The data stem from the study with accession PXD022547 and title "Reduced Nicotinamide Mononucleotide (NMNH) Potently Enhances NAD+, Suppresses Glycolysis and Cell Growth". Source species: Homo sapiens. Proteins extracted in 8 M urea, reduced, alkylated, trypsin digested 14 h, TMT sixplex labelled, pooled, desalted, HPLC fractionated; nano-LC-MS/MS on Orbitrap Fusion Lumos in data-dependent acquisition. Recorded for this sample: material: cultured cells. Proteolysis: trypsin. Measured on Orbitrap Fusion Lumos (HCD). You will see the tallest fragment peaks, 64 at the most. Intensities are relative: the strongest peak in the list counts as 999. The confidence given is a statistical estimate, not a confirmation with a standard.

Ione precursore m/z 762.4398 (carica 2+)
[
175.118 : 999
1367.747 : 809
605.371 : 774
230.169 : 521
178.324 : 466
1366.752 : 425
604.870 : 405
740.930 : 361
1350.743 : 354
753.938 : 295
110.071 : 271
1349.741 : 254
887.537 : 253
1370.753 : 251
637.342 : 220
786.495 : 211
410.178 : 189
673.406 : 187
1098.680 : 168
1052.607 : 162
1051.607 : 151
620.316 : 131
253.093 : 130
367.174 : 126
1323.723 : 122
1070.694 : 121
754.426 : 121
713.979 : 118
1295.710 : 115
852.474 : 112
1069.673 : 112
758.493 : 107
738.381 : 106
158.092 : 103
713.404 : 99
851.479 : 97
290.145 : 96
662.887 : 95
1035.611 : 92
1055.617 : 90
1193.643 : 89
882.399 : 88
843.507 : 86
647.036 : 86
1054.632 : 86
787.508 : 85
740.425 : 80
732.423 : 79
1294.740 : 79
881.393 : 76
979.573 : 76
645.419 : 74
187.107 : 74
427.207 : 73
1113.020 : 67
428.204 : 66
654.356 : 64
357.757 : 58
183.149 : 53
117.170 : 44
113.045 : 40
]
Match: VTDK(tmt)LTPIHDR 0.99
Elemental formula: C64[13C]4H115N18[15N]O20
Calculated mass: 1522.8670 Da
Share of listed intensity explained: 43%
Protein match: Proteasome subunit beta type-6 (PSMB6, P28072)
Protein positions: 64-74
Protein's organism: Homo sapiens
Measured neutral mass: 1522.865 Da
Annotated peaks: y1 +R at 175.118, y2 +D at 290.145, y3 +H at 427.207, y5 +PI at 637.342, y6 +T at 738.381, y7 +L at 851.479, y8++ +K(tmt) at 604.870, b4 at 673.406, b5 +L at 786.495, b6 +T at 887.537, b10 at 1349.741, y1-NH3 at 158.092, y3-NH3 at 410.178, y5-NH3 at 620.316, a5 at 758.493, parent-NH3++ at 753.938, imm(H) at 110.071, whole tag at 230.169, b10 M+1 at 1350.743